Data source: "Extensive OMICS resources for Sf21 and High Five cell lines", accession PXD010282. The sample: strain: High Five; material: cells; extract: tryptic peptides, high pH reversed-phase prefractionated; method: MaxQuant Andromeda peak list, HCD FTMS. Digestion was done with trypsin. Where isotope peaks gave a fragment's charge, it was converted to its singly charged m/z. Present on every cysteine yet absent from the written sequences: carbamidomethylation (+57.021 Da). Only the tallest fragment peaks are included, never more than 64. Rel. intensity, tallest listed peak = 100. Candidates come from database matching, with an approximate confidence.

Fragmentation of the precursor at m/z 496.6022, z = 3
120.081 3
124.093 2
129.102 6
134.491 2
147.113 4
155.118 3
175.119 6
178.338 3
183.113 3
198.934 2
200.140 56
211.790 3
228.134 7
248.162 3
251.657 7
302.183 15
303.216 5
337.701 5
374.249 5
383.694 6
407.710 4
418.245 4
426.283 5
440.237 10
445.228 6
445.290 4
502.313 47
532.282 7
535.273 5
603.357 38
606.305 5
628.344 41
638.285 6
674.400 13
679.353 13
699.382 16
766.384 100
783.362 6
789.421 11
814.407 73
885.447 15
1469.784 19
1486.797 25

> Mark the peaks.
  175.119 y1 +R
  303.216 y2 +K
  374.249 y3 +A
  445.290 y4 +A
  502.313 y5 +G
  251.657 y5 2+
  603.357 y6 +T
  302.183 y6 2+
  674.400 y7 +A
  337.701 y7 2+
  789.421 y8 +D
  426.283 b4
  628.344 b6 +SD
  699.382 b7 +A
  814.407 b8 +D
  407.710 b8 2+
  885.447 b9 +A
  120.081 b2-NH3 2+
  200.140 int. AK

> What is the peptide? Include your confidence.
  RVGLSDADATGAAKR, probability 99%

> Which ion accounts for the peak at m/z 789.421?
The peak at m/z 789.421 comes from y8, that is, the last 8 residues (DATGAAKR), charge 1+.